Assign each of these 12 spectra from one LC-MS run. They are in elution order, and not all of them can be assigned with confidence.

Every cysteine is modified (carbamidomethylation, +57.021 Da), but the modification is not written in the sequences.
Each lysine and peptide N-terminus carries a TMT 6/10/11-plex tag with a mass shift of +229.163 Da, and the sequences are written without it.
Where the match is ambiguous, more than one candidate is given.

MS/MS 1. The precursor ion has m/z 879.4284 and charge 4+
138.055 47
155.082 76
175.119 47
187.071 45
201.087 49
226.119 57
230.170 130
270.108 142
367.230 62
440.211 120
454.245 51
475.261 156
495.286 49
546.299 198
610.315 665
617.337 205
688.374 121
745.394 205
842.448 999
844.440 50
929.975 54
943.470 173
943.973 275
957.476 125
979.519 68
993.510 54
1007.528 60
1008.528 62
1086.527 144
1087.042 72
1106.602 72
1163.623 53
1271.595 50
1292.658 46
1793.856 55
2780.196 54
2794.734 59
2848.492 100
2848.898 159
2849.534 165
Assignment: HQDPGDPGPGIRTEAGAVGEAGGAEDPGAAAGGSVR as its M+2 isotope
Est. probability: 90%
Competing matches: -
Protein match: Nonsense-mediated mRNA decay factor SMG8 (SMG8, Q8ND04)
Fragment assignments: 155.082: internal PG, 175.119: y1, 187.071: internal GE, 201.087: internal EA, 226.119: internal PGA, 230.170: cleaved tag, 270.108: internal DPG, 367.230: b1, 440.211: b6++, 475.261: y5, 495.286: b2, 546.299: y6, 610.315: b3, 617.337: y7, 688.374: y8, 745.394: y9, 842.448: y10, 943.470: b17++, 943.973: b17++ 13C, 957.476: y11, 1271.595: y15

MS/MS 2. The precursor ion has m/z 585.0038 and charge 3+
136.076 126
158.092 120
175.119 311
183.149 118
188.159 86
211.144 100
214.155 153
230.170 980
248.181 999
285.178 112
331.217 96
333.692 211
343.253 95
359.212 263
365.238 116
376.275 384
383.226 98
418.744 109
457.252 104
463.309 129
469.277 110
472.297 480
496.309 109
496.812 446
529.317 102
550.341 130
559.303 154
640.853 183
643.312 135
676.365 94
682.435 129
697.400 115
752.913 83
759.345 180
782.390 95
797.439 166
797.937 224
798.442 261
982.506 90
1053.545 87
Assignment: EIPLASLRGEQGPR as its M+1 isotope
Est. probability: 90%
Competing matches: -
Protein match: Collagen alpha-1(VIII) chain (COL8A1, P27658)
Fragment assignments: 158.092: y1-NH3, 175.119: y1, 230.170: cleaved tag, 331.217: a1, 359.212: b1, 457.252: y4, 472.297: b2, 640.853: y12++, 643.312: y6, 682.435: b4, 697.400: y13++, 782.390: y7-NH3, 982.506: y9-NH3, 1053.545: y10-NH3

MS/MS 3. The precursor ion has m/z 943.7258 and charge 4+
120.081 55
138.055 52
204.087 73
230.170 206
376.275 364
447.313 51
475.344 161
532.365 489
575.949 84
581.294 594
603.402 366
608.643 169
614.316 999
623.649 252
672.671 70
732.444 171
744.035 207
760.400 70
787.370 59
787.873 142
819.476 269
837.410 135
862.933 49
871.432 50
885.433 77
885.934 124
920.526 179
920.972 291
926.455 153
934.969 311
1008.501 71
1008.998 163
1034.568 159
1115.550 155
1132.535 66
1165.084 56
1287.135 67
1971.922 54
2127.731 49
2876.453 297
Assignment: SNSLENEEGRGGNM(+15.99)LVFVDVENTNTSEAGVK as its M+1 isotope
Est. probability: 85%
Competing matches: anything else - 15%
Protein match: Trafficking protein particle complex subunit 8 (TRAPPC8, Q9Y2L5)
Fragment assignments: 120.081: immonium F, 230.170: cleaved tag, 376.275: y1, 475.344: y2, 532.365: y3, 603.402: y4, 732.444: y5, 760.400: b5, 787.370: b13++, 787.873: b13++ 13C, 819.476: y6, 920.526: y7, 1034.568: y8, 1132.535: b8

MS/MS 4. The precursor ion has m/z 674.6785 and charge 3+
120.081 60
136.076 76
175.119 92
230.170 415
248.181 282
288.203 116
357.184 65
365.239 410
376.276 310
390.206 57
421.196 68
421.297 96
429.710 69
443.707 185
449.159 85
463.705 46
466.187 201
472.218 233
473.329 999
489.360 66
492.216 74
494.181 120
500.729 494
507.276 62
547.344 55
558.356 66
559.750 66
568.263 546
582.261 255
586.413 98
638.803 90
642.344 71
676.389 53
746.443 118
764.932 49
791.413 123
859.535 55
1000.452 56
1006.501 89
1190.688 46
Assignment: CVN(-17.03)HYGGYLCLPK
Est. probability: 35%
Competing matches: anything else - 65%
Fragment assignments: 136.076: immonium Y, 230.170: cleaved tag, 376.276: y1, 443.707: b5++, 463.705: b6-NH3++, 472.218: b6++, 473.329: y2, 492.216: b7-NH3++, 500.729: b7++, 582.261: b8++, 586.413: y3, 638.803: b9++, 746.443: y4, 859.535: y5, 1000.452: b7

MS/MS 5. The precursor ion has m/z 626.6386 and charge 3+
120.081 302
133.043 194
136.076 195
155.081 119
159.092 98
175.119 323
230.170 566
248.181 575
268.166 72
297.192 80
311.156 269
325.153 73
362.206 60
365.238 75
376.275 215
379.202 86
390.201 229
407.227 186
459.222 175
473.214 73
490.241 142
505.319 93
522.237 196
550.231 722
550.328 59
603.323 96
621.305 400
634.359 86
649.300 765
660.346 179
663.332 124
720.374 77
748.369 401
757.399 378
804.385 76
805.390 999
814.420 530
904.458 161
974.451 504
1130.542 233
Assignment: CCVVGVCGPGLWER
Est. probability: 99%
Competing matches: -
Protein match: Extracellular superoxide dismutase [Cu-Zn] (SOD3, P08294)
Specificity: one end was not made by the enzyme
Fragment assignments: 133.043: immonium C(cam), 155.081: internal GP, 159.092: immonium W, 175.119: y1, 230.170: cleaved tag, 268.166: internal PGL, 362.206: a1, 379.202: y6++, 390.201: b1, 473.214: y3-NH3, 490.241: y3, 522.237: a2, 550.231: b2, 603.323: y4, 621.305: a3, 649.300: b3, 660.346: y5, 720.374: a4, 748.369: b4, 757.399: y6, 805.390: b5, 814.420: y7, 904.458: b6, 974.451: y8, 1130.542: y10

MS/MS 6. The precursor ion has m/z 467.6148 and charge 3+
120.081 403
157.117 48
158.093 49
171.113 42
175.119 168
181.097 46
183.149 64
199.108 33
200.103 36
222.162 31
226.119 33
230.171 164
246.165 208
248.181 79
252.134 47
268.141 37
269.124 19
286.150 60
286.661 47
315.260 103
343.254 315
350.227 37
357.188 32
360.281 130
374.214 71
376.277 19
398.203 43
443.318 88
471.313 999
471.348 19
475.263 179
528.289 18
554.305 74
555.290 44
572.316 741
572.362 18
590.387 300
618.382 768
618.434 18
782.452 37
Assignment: LQFPLPTAQR as its M+1 isotope
Est. probability: 99%
Competing matches: -
Protein match: Galactokinase (GALK1, P51570)
Fragment assignments: 120.081: immonium F, 158.093: y1-NH3, 171.113: internal PT-CO, 175.119: y1, 181.097: internal PT-H2O, 199.108: internal PT, 200.103: internal AQ, 230.171: cleaved tag, 286.150: y2-NH3, 286.661: y5++, 315.260: a1, 343.254: b1, 357.188: y3-NH3, 374.214: y3, 398.203: internal PTAQ, 443.318: a2, 471.313: b2, 475.263: y4, 554.305: y5-H2O, 555.290: y5-NH3, 572.316: y5, 590.387: a3, 618.382: b3, 782.452: y7

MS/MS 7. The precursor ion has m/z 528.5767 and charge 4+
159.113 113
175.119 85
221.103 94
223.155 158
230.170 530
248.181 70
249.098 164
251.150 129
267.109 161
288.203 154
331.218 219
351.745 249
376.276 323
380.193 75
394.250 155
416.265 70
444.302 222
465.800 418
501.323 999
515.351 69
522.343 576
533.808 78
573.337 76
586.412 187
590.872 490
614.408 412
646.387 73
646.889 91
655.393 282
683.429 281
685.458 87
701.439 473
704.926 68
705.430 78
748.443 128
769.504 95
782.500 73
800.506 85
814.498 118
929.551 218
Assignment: TLGISVEHLVEGLRK as its M+2 isotope
Est. probability: 99%
Competing matches: -
Protein match: Secretoglobin family 3A member 2 (SCGB3A2, Q96PL1)
Fragment assignments: 223.155: internal HL-CO, 230.170: cleaved tag, 249.098: internal EH-H2O, 251.150: internal HL, 267.109: internal EH, 331.218: b1, 351.745: y4++, 376.276: y1, 380.193: internal EHL, 394.250: y8+++, 416.265: y5++, 444.302: b2, 465.800: y6++, 501.323: b3, 515.351: y2-NH3, 522.343: y7++, 533.808: b8++, 586.412: a4, 590.872: y8++, 614.408: b4, 646.387: y9-H2O++, 646.889: y9-H2O++ 13C, 655.393: y9++, 683.429: b5-H2O, 685.458: y4-NH3, 701.439: b5, 704.926: y10++, 705.430: y10++ 13C, 748.443: y11++, 782.500: b6-H2O, 800.506: b6, 814.498: y5-NH3, 929.551: b7

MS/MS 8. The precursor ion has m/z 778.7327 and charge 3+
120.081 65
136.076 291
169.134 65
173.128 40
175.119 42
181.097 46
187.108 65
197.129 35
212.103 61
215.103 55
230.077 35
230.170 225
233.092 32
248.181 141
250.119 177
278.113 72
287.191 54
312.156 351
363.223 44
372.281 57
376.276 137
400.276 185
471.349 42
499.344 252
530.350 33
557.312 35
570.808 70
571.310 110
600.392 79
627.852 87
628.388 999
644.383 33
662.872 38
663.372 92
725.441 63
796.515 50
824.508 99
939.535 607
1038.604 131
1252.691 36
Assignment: GLVEPVDVVDNADGTQTVNY
Est. probability: 90%
Competing matches: -
Protein match: Filamin-A (FLNA, P21333)
Specificity: one end was not made by the enzyme
Fragment assignments: 136.076: immonium Y, 169.134: internal PV-CO, 187.108: internal VD-CO, 197.129: internal PV, 215.103: internal VD, 230.077: internal DN, 230.170: cleaved tag, 278.113: y2-H2O, 287.191: b1, 312.156: internal PVD, 372.281: a2, 400.276: b2, 471.349: a3, 499.344: b3, 600.392: a4, 628.388: b4, 725.441: b5, 796.515: a6, 824.508: b6, 939.535: b7, 1038.604: b8, 1252.691: b10

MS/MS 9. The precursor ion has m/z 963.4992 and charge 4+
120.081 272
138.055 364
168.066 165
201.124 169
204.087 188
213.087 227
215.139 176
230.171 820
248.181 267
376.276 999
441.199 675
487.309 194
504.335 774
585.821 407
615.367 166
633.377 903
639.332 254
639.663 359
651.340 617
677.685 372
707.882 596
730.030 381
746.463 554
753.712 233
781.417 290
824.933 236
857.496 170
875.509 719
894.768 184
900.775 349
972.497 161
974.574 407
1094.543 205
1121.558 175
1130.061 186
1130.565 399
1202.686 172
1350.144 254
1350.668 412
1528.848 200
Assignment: AERDELAGVMIFSTM(+15.99)EPEAPDLDLVEIEQK as its M+1 isotope
Est. probability: 65%
Competing matches: AERDELAGVMIFSTMEP(+15.99)EAPDLDLVEIEQK as its M+1 isotope - 15%; AERDELAGVMIFSTMEPEAP(+15.99)DLDLVEIEQK as its M+1 isotope - 10%
The fragments leave the site open.
Protein match: Sorting nexin-9 (SNX9, Q9Y5X1)
Fragment assignments (first sequence): 120.081: immonium F, 213.087: internal PD, 230.171: cleaved tag, 376.276: y1, 441.199: internal PDLD, 487.309: y2-NH3, 504.335: y2, 585.821: b9++, 615.367: y3-H2O, 633.377: y3, 651.340: b10++, 707.882: b11++, 746.463: y4, 781.417: b12++, 824.933: b13++, 857.496: y5-H2O, 875.509: y5, 974.574: y6, 1202.686: y8

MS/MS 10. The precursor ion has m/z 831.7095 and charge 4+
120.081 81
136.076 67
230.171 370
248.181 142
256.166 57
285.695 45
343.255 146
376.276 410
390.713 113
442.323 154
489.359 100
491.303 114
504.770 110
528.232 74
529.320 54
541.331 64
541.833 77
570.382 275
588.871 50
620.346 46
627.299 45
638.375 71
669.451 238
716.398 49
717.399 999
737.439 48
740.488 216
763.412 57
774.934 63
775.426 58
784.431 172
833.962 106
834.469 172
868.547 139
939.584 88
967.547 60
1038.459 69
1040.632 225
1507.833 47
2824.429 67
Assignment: IVQVAQAM(+15.99)SLTEDVLAAALADHLPEDK as its M+1 isotope
Est. probability: 90%
Competing matches: -
Protein match: GPI-anchor transamidase component PIGS (PIGS, Q96S52)
Fragment assignments: 230.171: cleaved tag, 256.166: internal LAA, 343.255: b1, 376.276: y1, 442.323: b2, 491.303: y2, 570.382: b3, 620.346: y3, 669.451: b4, 717.399: y4, 740.488: b5, 868.547: b6, 939.584: b7, 967.547: y6

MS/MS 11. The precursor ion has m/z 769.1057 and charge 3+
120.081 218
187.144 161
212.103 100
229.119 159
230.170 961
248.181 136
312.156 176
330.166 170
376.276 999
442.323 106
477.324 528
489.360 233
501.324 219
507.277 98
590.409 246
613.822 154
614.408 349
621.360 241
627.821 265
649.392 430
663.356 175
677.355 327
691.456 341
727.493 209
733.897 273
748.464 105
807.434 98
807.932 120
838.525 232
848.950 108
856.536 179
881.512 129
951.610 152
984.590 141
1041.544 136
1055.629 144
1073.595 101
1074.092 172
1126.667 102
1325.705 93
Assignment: FFSEREASAVLFTITK as its M+1 isotope
Est. probability: 90%
Competing matches: -
Protein match: Ribosomal protein S6 kinase alpha-3 (RPS6KA3, P51812)
Fragment assignments: 120.081: immonium F, 230.170: cleaved tag, 376.276: y1, 477.324: y2, 590.409: y3, 627.821: b9++, 677.355: b10++, 691.456: y4, 733.897: b11++, 807.434: b12++, 807.932: b12++ 13C, 838.525: y5, 848.950: b13-H2O++, 951.610: y6

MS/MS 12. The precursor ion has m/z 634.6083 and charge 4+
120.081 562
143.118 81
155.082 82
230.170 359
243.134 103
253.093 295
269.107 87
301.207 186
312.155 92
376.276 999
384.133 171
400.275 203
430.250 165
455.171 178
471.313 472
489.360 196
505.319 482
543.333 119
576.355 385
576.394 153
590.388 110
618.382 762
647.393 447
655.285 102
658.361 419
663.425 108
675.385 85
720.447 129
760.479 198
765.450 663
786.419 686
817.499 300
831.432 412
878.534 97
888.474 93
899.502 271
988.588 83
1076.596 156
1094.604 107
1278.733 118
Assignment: AVAFFLESIAMHDIIAAEK as its M+1 isotope
Est. probability: 99%
Competing matches: -
Protein match: DNA-dependent protein kinase catalytic subunit (PRKDC, P78527)
Fragment assignments: 120.081: immonium F, 230.170: cleaved tag, 243.134: internal LE, 253.093: internal HD, 269.107: internal MH, 301.207: b1, 376.276: y1, 384.133: internal MHD, 400.275: b2, 455.171: internal AMHD, 471.313: b3, 505.319: y2, 576.355: y3, 590.388: a4, 618.382: b4, 647.393: y4, 760.479: y5, 765.450: b5, 831.432: b13++, 878.534: b6, 988.588: y7, 1076.596: b8-H2O, 1094.604: b8, 1278.733: b10

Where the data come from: The sample was taken from Homo sapiens. Experimental condition: material: lung tissue; clinical group: never-smoker lung adenocarcinoma without EGFR or ALK alteration; extract: tryptic peptides, high-pH reversed-phase fraction, global proteome; fraction: 23. The proteins had been digested by trypsin. Acquisition: HCD on Q Exactive.